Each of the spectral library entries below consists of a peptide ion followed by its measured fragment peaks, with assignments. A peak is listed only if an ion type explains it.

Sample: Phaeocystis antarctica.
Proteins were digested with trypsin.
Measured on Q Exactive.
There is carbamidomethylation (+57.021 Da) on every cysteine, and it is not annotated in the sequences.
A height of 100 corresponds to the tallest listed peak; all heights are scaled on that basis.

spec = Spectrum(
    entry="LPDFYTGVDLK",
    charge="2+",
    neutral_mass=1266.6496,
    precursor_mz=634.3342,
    productMz=[120.081, 129.102, 130.086, 136.076, 147.113, 183.149, 211.143, 260.196, 360.154, 632.368, 795.411, 942.486, 1057.526],
    abundance=[100, 93, 29, 71, 57, 29, 22, 27, 15, 21, 18, 20, 27],
    annotation=["imm(F)", "y(1)-18", "y(1)-17", "imm(Y)", "y(1)", "a(2)", "b(2)", "y(2)", "PDF internal", "y(6)", "y(7)", "y(8)", "y(9)"]
)
Confidence in the match: firm, 99%

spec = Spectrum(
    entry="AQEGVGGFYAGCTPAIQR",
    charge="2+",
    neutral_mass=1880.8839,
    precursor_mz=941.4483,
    productMz=[175.118, 183.076, 187.071, 200.102, 258.107, 286.140, 303.177, 315.129, 329.145, 369.136, 386.163, 416.260, 567.324, 584.351, 685.401, 845.428, 902.451, 973.485, 1136.549, 1283.613, 1340.641, 1397.660, 1496.728, 1553.761, 1682.781],
    abundance=[11, 13, 5, 27, 5, 7, 12, 5, 7, 7, 11, 4, 6, 39, 10, 8, 51, 48, 49, 23, 32, 100, 11, 15, 15],
    annotation=["y(1)", "b(2)-17", "EG internal", "b(2)", "QE internal", "EGV internal", "y(2)", "QEG internal", "b(3)", "b(4)-17", "b(4)", "y(3)", "y(5)-17", "y(5)", "y(6)", "y(7)", "y(8)", "y(9)", "y(10)", "y(11)", "y(12)", "y(13)", "y(14)", "y(15)", "y(16)"]
)
Confidence in the match: firm, 99%